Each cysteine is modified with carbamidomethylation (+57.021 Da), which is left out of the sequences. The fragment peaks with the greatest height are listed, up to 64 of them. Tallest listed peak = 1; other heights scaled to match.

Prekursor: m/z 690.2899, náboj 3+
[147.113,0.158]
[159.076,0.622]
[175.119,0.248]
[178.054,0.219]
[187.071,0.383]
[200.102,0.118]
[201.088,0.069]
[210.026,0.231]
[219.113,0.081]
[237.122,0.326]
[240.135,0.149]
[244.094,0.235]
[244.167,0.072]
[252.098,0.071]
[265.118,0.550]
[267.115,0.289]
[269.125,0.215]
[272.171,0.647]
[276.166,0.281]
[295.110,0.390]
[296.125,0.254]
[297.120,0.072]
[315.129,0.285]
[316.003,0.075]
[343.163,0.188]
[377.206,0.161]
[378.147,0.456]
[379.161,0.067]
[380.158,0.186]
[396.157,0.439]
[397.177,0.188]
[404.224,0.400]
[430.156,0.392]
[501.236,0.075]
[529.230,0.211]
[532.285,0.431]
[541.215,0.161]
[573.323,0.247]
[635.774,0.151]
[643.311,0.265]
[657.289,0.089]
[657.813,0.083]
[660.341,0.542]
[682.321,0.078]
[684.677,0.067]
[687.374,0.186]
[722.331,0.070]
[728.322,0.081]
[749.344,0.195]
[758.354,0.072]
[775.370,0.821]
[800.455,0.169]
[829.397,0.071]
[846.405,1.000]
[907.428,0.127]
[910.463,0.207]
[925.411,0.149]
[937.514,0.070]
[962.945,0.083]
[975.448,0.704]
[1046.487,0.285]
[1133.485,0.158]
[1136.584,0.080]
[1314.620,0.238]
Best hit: DAQDVQAS[Phospho]QAEADQQQTR
ID confidence: very strong
Formula: C77H126N27O38P; Monoisotopic mass: 2067.8495 Da; Precursor error: -0.8 ppm; Matched intensity: 51%; Protein: Ribosome-binding protein 1 (RRBP1, Q9P2E9); Residues: 971-988; Observed mass: 2067.848 Da; Residues whose order the peaks leave open: D1-A2, S8-Q9
Fragment annotation:
159.076,a(2)+
175.119,y(1)+
187.071,b(2)+
200.102,int(AQ)
201.088,int(AE)
244.094,int(QD)
276.166,y(2)+
297.120,b(3)-H2O+
315.129,b(3)+
343.163,int(QDV)
404.224,y(3)+
430.156,b(4)+
501.236,a(5)+
529.230,b(5)+
532.285,y(4)+
643.311,y(5)-NH3+
657.289,b(6)+
657.813,y(12)-H3PO4++
660.341,y(5)+
728.322,b(7)+
775.370,y(6)+
846.405,y(7)+
925.411,b(9)-H3PO4+
975.448,y(8)+
1046.487,y(9)+

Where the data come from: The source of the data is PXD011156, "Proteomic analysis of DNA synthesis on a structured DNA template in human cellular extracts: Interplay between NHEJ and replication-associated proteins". Sampled organism(s): Homo sapiens. The spectra were recorded on Q Exactive.